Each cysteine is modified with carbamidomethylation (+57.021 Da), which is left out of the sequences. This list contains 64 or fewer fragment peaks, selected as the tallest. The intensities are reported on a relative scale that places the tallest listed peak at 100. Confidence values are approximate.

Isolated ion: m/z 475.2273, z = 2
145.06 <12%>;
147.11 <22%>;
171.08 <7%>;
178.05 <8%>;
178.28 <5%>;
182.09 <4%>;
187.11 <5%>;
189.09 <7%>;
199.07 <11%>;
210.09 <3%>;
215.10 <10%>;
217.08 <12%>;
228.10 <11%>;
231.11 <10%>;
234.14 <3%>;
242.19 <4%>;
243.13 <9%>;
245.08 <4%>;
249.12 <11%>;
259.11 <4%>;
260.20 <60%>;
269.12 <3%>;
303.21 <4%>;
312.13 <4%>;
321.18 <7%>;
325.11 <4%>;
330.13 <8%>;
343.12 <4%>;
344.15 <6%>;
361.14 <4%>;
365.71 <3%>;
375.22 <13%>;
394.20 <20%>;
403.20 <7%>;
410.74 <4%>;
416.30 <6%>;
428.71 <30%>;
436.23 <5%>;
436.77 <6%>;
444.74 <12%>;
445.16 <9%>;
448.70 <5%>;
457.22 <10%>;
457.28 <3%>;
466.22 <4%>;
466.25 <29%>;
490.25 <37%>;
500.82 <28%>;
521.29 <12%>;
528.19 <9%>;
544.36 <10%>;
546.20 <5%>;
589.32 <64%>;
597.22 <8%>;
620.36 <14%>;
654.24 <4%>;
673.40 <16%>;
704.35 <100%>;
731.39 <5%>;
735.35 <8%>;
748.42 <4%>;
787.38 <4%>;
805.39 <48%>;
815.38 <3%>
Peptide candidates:
* GSTDVDDLK | confident, 99%
Calculated monoisotopic mass: 948.4400 Da | Share of listed intensity explained: 60% | Source protein: Isoform 3 of Kinesin-like protein KIF1B (KIF1B, O60333-3) | Protein's organism: Homo sapiens | Observed mass: 948.440 Da | Order not fixed by the main ion series: G1-S2
Labelled peaks:
- b2, 145.06
- y1, 147.11
- internal ST-H2O, 171.08
- internal DV-CO, 187.11
- internal ST, 189.09
- internal TD-H2O, 199.07
- internal DV, 215.10
- internal TD, 217.08
- b3-H2O, 228.10
- y2-H2O, 242.19
- y2, 260.20
- internal DVD, 330.13
- b4-H2O, 343.12
- internal DDL, 344.15
- b4, 361.14
- y3, 375.22
- y7-H2O++, 394.20
- y7++, 403.20
- internal DVDD, 445.16
- prec-H2O++, 466.22
- y4, 490.25
- y5, 589.32
- y6, 704.35
- y7-H2O, 787.38
- y7, 805.39

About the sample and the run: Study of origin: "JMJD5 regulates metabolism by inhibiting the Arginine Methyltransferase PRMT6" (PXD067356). The study covers Homo sapiens and Mus musculus. The sample: genotype: JMJD5 wild type. Digest: trypsin. Instrument: Orbitrap Fusion Lumos (fragmentation by HCD).